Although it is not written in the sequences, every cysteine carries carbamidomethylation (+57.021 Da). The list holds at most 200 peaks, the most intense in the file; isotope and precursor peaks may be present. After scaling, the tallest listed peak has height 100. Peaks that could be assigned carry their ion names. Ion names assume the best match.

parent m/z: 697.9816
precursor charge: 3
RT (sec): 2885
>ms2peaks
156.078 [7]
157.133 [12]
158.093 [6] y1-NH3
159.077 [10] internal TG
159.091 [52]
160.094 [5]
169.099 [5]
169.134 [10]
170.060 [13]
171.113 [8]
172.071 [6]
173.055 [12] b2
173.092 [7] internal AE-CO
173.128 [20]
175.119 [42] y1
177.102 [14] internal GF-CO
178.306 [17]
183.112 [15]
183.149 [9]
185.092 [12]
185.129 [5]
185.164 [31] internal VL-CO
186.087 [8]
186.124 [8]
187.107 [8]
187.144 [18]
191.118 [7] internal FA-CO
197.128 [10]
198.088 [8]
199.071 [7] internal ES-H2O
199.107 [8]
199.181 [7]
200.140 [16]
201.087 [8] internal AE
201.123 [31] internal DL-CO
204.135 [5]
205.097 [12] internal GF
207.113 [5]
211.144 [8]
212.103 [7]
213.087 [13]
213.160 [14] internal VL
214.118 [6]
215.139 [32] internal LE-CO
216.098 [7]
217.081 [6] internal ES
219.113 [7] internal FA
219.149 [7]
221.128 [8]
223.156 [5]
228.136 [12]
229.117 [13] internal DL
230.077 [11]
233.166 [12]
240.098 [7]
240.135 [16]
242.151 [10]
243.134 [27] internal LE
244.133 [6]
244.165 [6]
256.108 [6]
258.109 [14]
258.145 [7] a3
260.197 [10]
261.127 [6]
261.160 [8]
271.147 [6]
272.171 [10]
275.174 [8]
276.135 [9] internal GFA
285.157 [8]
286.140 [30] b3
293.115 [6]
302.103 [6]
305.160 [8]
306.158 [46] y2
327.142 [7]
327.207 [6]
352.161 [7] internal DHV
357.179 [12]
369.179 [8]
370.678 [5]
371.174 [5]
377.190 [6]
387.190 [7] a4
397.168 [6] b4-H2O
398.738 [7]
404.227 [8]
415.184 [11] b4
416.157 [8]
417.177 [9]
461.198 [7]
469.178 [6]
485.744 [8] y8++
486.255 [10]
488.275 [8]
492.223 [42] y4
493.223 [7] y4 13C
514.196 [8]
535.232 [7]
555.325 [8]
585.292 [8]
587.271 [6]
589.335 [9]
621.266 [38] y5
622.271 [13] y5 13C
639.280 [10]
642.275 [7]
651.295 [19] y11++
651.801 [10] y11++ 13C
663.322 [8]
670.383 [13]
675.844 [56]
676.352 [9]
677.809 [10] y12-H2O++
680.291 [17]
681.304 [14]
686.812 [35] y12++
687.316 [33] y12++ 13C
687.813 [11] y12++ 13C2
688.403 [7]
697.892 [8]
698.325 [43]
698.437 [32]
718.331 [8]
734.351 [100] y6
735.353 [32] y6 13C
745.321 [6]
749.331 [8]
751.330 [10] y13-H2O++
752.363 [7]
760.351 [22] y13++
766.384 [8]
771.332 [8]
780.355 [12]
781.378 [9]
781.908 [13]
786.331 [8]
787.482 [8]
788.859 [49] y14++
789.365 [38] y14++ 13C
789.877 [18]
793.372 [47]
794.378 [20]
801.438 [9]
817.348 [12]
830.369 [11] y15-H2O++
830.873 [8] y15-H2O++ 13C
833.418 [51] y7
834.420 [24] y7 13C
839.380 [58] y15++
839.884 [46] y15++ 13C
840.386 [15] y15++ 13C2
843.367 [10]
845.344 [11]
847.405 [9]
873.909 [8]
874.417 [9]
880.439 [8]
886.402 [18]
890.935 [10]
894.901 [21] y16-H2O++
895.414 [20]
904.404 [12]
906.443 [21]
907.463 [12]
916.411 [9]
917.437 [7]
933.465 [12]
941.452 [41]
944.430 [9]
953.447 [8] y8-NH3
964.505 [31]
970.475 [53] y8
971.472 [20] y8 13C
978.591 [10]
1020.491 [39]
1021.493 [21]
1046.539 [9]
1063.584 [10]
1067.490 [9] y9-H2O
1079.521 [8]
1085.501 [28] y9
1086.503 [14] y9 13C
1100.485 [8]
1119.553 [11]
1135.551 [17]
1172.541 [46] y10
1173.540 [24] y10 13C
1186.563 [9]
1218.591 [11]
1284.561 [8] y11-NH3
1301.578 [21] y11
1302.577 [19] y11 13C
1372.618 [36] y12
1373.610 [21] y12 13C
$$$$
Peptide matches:
1. GDLETGFAESDHVLEGEMR 0.99
Mods: none
Monoisotopic mass: 2090.9215 Da
Mass error: +0.7 ppm
Cleavages seen: 16 of 18
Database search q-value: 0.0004
Residues whose order the peaks leave open: G1-D2, G16-E17

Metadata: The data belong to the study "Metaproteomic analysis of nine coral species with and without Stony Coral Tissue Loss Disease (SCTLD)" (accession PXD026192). The sample: organism: Dichocoenia stokesii; material: coral nubbin (tissue with skeleton). For digestion, trypsin was used. Acquisition was done on Orbitrap Fusion Lumos.